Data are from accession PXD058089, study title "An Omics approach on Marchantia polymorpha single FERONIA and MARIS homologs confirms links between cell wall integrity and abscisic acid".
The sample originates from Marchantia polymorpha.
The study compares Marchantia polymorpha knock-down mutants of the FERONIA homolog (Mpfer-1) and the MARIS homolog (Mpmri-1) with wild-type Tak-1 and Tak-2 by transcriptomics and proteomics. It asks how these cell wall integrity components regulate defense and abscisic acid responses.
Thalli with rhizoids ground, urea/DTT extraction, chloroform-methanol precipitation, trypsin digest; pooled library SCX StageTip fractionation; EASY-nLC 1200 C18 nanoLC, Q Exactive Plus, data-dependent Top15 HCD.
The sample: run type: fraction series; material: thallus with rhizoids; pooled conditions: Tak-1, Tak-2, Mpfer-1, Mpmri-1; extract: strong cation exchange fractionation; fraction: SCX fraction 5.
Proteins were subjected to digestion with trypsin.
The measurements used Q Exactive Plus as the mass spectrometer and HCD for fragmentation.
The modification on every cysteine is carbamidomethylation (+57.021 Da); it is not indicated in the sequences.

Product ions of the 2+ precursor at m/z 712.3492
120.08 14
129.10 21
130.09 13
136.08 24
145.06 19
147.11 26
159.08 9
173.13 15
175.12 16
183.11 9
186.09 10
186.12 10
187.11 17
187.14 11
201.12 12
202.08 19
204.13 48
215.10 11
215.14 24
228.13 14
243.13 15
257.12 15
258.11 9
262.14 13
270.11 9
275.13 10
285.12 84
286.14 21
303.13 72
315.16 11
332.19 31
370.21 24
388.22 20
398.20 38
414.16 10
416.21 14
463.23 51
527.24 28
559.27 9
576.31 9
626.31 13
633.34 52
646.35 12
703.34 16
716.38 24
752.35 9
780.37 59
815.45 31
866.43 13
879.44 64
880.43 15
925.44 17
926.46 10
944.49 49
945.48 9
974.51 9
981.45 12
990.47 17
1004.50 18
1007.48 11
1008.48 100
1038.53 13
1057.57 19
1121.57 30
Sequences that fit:
#1 SGGTIEVM(ox)GLMQGK (0.99)
Modified residues: oxidation on M8; Elemental formula: C58H102N16O21S2; Calculated mass: 1422.6847 Da; Bond coverage: 12 of 13; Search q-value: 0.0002
Marked peaks: 1008.48 [y9], 285.12 [b4-H2O], 303.13 [b4], 879.44 [y8], 780.37 [y7], 633.34 [y6], 463.23 [y4], 944.49 [y9-CH4SO], 204.13 [y2], 398.20 [b5-H2O], 332.19 [y3], 815.45 [y8-CH4SO], 1121.57 [y10], 527.24 [b6-H2O], 147.11 [y1], 716.38 [y7-CH4SO], 215.14 [int TI], 129.10 [y1-H2O], 388.22 [a5], 202.08 [b3], 145.06 [b2], 1057.57 [y10-CH4SO], 187.11 [y2-NH3], 990.47 [y9-H2O], 703.34 [parent-H2O++], 243.13 [int IE], 416.21 [b5], 626.31 [b7-H2O], 130.09 [y1-NH3], 315.16 [y3-NH3], 187.14 [int TI-CO], 275.13 [a4], 186.12 [y2-H2O], 186.09 [int QG], 576.31 [y5], 159.08 [int GT]